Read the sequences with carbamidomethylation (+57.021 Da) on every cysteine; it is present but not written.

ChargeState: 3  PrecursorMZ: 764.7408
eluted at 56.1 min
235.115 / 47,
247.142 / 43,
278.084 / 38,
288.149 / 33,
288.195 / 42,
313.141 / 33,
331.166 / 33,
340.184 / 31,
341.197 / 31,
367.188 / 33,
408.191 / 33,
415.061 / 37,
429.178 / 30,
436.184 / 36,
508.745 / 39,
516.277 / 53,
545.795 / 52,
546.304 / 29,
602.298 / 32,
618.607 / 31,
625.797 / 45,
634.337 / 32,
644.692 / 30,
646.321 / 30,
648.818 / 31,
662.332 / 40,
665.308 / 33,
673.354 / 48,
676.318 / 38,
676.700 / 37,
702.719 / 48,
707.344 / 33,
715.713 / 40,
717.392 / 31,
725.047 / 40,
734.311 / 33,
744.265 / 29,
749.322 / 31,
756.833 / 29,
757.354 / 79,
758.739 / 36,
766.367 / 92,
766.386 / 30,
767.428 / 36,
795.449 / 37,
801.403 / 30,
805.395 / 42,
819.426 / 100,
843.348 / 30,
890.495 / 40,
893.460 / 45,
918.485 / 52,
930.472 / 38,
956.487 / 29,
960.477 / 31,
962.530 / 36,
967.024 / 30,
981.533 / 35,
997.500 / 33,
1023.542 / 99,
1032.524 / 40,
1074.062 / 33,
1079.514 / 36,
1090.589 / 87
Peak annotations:
- y19^2+, 1023.542
- y10, 1090.589
- y10^2+, 545.795
- b8, 918.485
- b2, 247.142
- b9, 1032.524
- a8, 890.495
- precursor-H2O^3+, 758.739
- y8, 962.530
- b18^2+, 960.477
- b7-H2O, 801.403
Proposed peptide: FVDKDTIVNAVGASHDIHLLK
Assignment confidence: 0.90
Modifications: none
Theoretical neutral mass: 2291.2274 Da
Neutral mass: 2291.201 Da
Termini: one end was not made by the enzyme

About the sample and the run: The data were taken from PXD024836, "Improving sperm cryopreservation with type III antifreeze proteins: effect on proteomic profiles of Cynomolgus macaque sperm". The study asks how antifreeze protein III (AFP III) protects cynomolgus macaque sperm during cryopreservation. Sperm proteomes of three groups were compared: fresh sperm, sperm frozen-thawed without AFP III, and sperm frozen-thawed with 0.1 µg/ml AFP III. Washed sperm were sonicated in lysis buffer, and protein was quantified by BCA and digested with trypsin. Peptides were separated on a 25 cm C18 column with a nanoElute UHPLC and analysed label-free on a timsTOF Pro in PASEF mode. The sample: organism: Macaca fascicularis; material: sperm. Peptides were produced with trypsin as the protease. Analysis was carried out on timsTOF Pro.